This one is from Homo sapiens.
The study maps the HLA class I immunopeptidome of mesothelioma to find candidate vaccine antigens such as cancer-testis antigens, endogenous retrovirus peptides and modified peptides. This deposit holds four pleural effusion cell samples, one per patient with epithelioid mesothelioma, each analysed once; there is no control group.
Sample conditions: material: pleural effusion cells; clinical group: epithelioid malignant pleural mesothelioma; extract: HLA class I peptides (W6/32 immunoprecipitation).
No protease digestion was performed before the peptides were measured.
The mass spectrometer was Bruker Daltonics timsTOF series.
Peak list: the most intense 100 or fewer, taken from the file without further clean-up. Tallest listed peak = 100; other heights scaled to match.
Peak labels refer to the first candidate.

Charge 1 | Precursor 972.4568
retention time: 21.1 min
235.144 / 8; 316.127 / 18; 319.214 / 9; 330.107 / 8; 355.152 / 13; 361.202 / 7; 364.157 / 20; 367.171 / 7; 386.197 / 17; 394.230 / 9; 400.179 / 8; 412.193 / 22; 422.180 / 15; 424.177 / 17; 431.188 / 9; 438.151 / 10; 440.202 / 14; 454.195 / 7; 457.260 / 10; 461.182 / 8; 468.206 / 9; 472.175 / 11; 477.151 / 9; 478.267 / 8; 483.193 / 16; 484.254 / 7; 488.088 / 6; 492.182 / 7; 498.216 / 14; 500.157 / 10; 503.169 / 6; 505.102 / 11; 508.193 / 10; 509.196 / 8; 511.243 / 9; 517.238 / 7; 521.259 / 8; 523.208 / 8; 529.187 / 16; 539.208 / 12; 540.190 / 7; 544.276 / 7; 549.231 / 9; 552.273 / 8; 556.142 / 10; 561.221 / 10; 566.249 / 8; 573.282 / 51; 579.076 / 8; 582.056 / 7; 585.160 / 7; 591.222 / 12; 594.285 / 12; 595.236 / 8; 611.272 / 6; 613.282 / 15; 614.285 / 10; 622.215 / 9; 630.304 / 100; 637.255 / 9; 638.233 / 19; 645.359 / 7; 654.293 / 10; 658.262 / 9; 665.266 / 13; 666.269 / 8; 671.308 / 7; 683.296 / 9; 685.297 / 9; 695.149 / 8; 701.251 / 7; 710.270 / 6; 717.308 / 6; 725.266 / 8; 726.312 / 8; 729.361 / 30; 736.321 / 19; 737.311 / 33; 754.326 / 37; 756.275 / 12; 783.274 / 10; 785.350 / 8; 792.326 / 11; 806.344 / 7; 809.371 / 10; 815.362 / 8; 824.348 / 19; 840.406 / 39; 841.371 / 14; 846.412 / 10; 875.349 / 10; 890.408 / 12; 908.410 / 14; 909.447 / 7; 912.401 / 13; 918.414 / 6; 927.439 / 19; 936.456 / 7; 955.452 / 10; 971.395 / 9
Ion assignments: 361.202 -> y4, 573.282 -> y6, 630.304 -> y7, 729.361 -> y8, 400.179 -> b4, 683.296 -> b7, 754.326 -> b8, 841.371 -> b9, 840.406 -> y9-H2O, 595.236 -> b6-NH3, 665.266 -> b7-H2O, 736.321 -> b8-H2O, 737.311 -> b8-NH3, 824.348 -> b9-NH3, 955.452 -> precursor-NH3, 355.152 -> internal-PDAA, 666.269 -> b7-H2O isotope
Call: NEVGPDAASL, 0.99
Chemical formula: C40H65N11O17 | Calculated mass: 971.4560 Da | Explained intensity: 33% | Taxon: Homo sapiens